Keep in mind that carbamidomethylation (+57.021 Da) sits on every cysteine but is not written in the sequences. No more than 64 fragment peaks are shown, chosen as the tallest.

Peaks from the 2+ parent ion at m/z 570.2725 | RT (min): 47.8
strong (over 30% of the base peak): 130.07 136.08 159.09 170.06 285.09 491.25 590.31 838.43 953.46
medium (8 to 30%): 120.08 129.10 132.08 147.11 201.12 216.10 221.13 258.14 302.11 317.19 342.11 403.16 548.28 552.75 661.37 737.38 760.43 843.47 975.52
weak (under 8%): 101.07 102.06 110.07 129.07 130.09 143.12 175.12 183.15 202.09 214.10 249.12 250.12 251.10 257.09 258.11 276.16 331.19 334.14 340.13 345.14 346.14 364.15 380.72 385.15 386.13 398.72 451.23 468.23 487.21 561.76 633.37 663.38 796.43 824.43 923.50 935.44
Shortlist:
1. WDTFVSQEK 99%
PTMs: none
Elemental formula: C52H74N12O17
Calculated monoisotopic mass: 1138.5295 Da
Precursor mass error: +0.8 ppm
Cleavages seen: 7 of 8
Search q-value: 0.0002
Protein: Adenylate kinase isoenzyme 5 (Ak5, Q920P5)
Stretches of unproven order: S6-Q7
Assigned peaks: imm. Q = 101.07; imm. E = 102.06; imm. F = 120.08; y1-H2O = 129.10; y1-NH3 = 130.09; y1 = 147.11; imm. W = 159.09; internal SQ = 216.10; internal TF-CO = 221.13; internal TF = 249.12; internal QE = 258.11; y2-H2O = 258.14; y2 = 276.16; b2 = 302.11; internal SQE = 345.14; internal DTF-H2O = 346.14; internal DTF = 364.15; b3-H2O = 385.15; b3 = 403.16; y8-H2O 2+ = 468.23; y4 = 491.25; precursor-NH3 2+ = 561.76; y5 = 590.31; y6 = 737.38; y7 = 838.43; y8-H2O = 935.44; y8 = 953.46

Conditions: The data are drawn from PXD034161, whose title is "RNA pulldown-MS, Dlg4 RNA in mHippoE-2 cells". The sample was prepared from Mus musculus. Conditions of this sample: strain: mHippoE-2; material: hippocampal cell line lysate; extract: RNA pulldown, streptavidin-agarose, biotin elution. Protein cleavage by trypsin. MS instrument: Q Exactive HF.